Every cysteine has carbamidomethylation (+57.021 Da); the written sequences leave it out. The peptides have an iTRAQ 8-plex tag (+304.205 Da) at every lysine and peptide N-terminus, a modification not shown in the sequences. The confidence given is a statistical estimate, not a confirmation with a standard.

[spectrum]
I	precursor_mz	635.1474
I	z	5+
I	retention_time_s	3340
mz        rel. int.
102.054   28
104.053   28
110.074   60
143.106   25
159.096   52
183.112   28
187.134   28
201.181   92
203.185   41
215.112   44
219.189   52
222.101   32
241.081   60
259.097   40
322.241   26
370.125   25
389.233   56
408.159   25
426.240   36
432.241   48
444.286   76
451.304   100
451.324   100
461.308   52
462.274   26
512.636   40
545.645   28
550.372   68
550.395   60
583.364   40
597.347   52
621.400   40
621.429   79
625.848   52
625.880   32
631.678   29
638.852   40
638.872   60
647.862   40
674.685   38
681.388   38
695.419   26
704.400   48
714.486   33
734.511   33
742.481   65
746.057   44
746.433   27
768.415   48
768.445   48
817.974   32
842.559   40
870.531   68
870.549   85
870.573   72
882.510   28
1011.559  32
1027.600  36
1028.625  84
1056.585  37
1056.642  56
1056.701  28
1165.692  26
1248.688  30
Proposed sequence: RPIAQWHTLQVEEEVDAMLAVK (very strong)
Mods: only the fixed ones
Elemental formula: C128[13C]14H231N37[15N]2O40S
Calculated mass: 3170.7372 Da
Precursor error: -11.5 ppm
Matched intensity: 43%
Bond coverage: 17 of 21
From protein: Synaptotagmin-1 (Syt1, P21707)
Protein positions: 399-420
Species: Rattus norvegicus
Precursor neutral mass: 3170.701 Da
Order taken from the database: P2-A4, V15-D16, A17-M18
Explained peaks: y1 at 451.324 | b5 at 870.549 | y3 at 621.429 | b4 at 742.481 | b8-H2O^2+ at 638.872 | Imm-H at 110.074 | y2 at 550.395 | b6 at 1056.642 | b1 at 461.308 | b7^2+ at 597.347 | b8^3+ at 432.241 | b10^2+ at 768.445 | b9^2+ at 704.400 | b16^3+ at 746.057 | a5 at 842.559 | b10^3+ at 512.636 | b8^2+ at 647.862 | b14^3+ at 674.685 | y4 at 734.511 | b14^2+ at 1011.559 | b11^2+ at 817.974 | b13^3+ at 631.678 | Imm-E at 102.054 | Imm-M at 104.053 | b12^2+ at 882.510 | b11^3+ at 545.645 | b9-H2O^2+ at 695.419

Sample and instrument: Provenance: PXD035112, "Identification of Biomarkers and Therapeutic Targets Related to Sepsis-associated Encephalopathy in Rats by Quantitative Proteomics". Organism of origin: Rattus norvegicus. Sample conditions: strain: Sprague-Dawley; material: whole brain tissue; time: 24 h after surgery; mixed groups: cecal ligation and puncture sepsis and sham surgery. Protein digestion was performed with trypsin. For these measurements the instrument was TripleTOF 5600.